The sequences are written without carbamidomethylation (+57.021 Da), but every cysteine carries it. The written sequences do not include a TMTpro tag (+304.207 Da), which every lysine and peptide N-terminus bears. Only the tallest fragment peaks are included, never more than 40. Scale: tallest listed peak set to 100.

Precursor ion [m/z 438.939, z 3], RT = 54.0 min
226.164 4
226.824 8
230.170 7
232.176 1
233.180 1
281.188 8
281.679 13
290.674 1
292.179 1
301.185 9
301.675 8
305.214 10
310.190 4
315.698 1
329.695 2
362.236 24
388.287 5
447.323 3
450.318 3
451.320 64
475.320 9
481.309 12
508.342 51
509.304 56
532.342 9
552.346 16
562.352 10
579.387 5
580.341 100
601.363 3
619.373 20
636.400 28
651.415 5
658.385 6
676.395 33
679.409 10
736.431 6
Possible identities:
#1 GFAVGQK (fairly high)
PTMs: only the fixed ones
Formula: C48[13C]14H101N11[15N]4O15
Theoretical neutral mass: 1313.7953 Da
Intensity explained: 69%
Cleavages seen: 6 of 6
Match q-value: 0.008
Fragment ions: 451.320 [y1+ +K] | 226.164 [y1++] | 636.400 [y3+ +GQ] | 362.236 [b1+ +G] | 509.304 [b2+ +F] | 580.341 [b3+ +A] | 679.409 [b4+ +V] | 736.431 [b5+ +G] | 562.352 [y2-NH3+] | 281.679 [y2-NH3++] | 619.373 [y3-NH3+] | 310.190 [y3-NH3++] | 481.309 [a2+] | 552.346 [a3+] | 651.415 [a4+] | 305.214 [whole tag]

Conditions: Sample from Bdellovibrio bacteriovorus HD100. Sample conditions: strain: HD100 and K-12 MG1655; material: cell pellet; genotype: wild type; medium: Ca/HEPES buffer. The protein sample was treated with trypsin for digestion. The spectra were recorded on Orbitrap Fusion Lumos.